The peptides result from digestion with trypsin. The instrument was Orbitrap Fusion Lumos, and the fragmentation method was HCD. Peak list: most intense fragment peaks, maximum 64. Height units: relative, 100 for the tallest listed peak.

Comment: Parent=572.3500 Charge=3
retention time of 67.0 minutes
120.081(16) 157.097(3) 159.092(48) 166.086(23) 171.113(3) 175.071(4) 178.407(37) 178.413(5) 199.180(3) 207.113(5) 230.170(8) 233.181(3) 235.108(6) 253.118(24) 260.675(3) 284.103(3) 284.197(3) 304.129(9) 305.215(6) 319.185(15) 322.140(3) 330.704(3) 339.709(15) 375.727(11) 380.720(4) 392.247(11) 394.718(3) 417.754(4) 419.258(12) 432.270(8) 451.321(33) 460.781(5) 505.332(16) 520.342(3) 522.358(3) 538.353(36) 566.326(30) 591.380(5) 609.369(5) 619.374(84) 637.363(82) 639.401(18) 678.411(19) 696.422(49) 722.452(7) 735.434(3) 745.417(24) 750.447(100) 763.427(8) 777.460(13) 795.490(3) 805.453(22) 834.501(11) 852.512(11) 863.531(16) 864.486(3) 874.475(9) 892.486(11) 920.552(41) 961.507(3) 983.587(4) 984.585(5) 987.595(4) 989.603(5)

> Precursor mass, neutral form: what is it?
(m/z − 1.00728) × 3 = 1714.028 Da.

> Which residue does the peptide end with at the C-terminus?
Residue: lysine (K).

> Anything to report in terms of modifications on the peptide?
Yes, it bears a TMTpro tag on the N-terminus and a TMTpro tag on K11.

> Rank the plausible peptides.
(tmtpro)-NFALLGVGTSK(tmtpro)
Match confidence: 99%

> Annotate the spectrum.
120.081 [immonium F], 157.097 [GV internal], 171.113 [LG internal], 260.675 [y2-H2O^2], 284.197 [LLG internal], 305.215 [cleaved tag], 339.709 [y4-H2O^2], 417.754 [y6-H2O^2], 419.258 [b1], 451.321 [y1], 520.342 [y2-H2O], 538.353 [y2], 566.326 [b2], 609.369 [a3], 637.363 [b3], 639.401 [y3], 678.411 [y4-H2O], 696.422 [y4], 722.452 [a4], 750.447 [b4], 795.490 [y5], 834.501 [y6-H2O], 852.512 [y6], 863.531 [b5], 920.552 [b6]

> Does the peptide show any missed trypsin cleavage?
Missed cleavages: none.

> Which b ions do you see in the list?
b1, b2, b3, b4, b5 and b6.

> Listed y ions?
y1, y2, y3, y4, y5 and y6.